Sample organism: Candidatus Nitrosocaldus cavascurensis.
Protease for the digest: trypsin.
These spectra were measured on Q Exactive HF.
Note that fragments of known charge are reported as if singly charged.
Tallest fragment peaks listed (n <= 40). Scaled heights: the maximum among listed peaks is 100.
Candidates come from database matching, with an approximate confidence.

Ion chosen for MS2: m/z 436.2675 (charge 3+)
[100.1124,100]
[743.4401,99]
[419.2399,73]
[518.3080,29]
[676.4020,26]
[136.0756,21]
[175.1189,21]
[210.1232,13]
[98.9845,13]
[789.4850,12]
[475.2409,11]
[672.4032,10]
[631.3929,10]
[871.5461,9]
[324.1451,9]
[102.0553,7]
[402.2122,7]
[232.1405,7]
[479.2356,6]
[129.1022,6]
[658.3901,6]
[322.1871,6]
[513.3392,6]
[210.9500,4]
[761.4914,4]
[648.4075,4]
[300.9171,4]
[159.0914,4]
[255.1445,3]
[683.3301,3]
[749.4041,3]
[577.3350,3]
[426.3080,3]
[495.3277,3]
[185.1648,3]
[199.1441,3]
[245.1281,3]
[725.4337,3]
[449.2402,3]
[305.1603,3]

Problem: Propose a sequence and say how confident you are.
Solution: KVVVSYIVPFR
Confidence in the match: 99%

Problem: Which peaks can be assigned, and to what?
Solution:
mz,ion
136.0756,Imm-Y
175.1189,y1
199.1441,VV internal
210.1232,y3++
245.1281,PF internal
305.1603,y2-NH3
322.1871,y2
402.2122,y3-NH3
419.2399,y3
426.3080,b4
449.2402,VVSY internal
495.3277,b5-H2O
513.3392,b5
518.3080,y4
631.3929,y5
648.4075,a6
658.3901,b6-H2O
676.4020,b6
761.4914,a7
789.4850,b7

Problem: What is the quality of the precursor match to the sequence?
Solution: The error is -0.2 ppm relative to the theoretical m/z of 436.2676.